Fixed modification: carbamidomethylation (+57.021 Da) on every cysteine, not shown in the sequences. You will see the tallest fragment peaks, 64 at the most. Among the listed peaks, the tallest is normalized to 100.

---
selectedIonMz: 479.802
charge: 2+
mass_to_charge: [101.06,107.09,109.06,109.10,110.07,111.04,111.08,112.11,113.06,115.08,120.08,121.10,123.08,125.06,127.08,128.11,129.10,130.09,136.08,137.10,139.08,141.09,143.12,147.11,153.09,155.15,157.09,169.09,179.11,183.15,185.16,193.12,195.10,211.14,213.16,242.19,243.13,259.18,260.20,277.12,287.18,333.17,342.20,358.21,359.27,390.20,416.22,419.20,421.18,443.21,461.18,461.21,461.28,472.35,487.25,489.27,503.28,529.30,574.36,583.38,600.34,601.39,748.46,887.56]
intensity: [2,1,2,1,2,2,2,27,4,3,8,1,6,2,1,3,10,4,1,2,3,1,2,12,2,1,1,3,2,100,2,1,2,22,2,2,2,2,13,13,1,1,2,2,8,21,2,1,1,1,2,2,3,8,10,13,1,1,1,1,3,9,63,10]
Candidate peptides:
  (+26)-ALFEIVLK, 0.65
Precursor neutral mass: 957.589 Da
Peak annotations: imm. F (120.08) | y1-H2O (129.10) | y1-NH3 (130.09) | y1 (147.11) | a2 (183.15) | internal IV-CO (185.16) | b2 (211.14) | internal IV (213.16) | y2-H2O (242.19) | internal EI (243.13) | y2 (260.20) | internal FE (277.12) | internal EIV (342.20) | b3 (358.21) | y3 (359.27) | internal LFE (390.20) | y4 (472.35) | b4 (487.25) | internal FEIV (489.27) | internal LFEI (503.28) | y5-H2O (583.38) | b5 (600.34) | y5 (601.39) | y6 (748.46)

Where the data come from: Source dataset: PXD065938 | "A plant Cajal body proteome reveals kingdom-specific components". The biological source of the sample is Nicotiana benthamiana. Experimental condition: material: leaf nuclear fractions and isolated Cajal bodies; extract: fluorescence-activated sorted nuclei and particles, crosslink reversed; method: label-free, Orbitrap Exploris 480, top20 HCD; pooled peak list. Peptides were produced with trypsin as the protease. Charge deconvolution was applied to those fragments whose charge was readable.